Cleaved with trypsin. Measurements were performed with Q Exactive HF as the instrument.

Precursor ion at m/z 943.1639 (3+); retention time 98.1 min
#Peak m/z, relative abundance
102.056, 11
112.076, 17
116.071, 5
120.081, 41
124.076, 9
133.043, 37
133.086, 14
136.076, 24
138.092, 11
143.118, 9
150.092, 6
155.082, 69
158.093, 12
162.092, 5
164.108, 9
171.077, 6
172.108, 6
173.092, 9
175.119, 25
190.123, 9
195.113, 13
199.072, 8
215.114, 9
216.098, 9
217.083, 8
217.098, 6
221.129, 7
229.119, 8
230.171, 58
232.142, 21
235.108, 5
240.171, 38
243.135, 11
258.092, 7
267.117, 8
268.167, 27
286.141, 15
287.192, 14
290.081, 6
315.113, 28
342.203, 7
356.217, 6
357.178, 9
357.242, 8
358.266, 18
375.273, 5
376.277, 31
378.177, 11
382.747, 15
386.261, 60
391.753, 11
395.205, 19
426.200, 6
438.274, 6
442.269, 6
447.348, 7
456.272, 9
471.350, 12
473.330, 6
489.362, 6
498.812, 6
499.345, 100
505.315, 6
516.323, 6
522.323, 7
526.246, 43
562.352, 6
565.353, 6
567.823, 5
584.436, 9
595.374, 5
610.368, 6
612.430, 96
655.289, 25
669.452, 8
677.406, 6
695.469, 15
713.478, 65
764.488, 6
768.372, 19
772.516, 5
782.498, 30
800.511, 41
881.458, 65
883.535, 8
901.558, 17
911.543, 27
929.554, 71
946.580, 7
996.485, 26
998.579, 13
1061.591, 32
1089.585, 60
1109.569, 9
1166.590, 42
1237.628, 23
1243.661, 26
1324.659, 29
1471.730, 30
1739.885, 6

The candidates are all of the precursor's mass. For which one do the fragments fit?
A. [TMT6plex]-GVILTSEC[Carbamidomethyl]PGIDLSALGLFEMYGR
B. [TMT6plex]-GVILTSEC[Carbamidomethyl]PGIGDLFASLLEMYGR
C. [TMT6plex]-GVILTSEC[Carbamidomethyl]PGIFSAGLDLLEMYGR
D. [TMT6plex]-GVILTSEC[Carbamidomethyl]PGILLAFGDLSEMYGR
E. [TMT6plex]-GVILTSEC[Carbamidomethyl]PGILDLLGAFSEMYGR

C = [TMT6plex]-GVILTSEC[Carbamidomethyl]PGIFSAGLDLLEMYGR. Count the b and y ions that match: 15 for A, 17 for B, 22 for C, 15 for D and 15 for E.

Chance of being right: 99%
Annotated peaks:
499.345 b3
612.430 b4
929.554 b7
155.082 PG internal
881.458 y7
713.478 b5
386.261 b2
1089.585 b8
230.171 intact tag
526.246 y4
1166.590 y10
800.511 b6
120.081 F immonium
133.043 C(cam) immonium
1061.591 a8
1471.730 y13
782.498 b6-H2O
1324.659 y12
315.113 C[Carbamidomethyl]PG internal
911.543 b7-H2O
268.167 PGI internal
996.485 y8
1243.661 b10
175.119 y1
655.289 y5
136.076 Y immonium
1237.628 y11
232.142 y2
395.205 y3
768.372 y6
358.266 a2
901.558 a7
286.141 GLD internal
695.469 b5-H2O
287.192 b1
158.093 y1-NH3
471.350 a3
102.056 E immonium
378.177 y3-NH3
243.135 LE internal
215.114 y2-NH3
216.098 SAG internal
1109.569 y9
357.178 AGLD internal
584.436 a4
229.119 LD internal
217.083 SE internal
199.072 SE-H2O internal
258.092 C[Carbamidomethyl]P internal
342.203 LDL internal
217.098 FS-H2O internal
290.081 EC[Carbamidomethyl] internal
356.217 LLE internal
235.108 FS internal
772.516 a6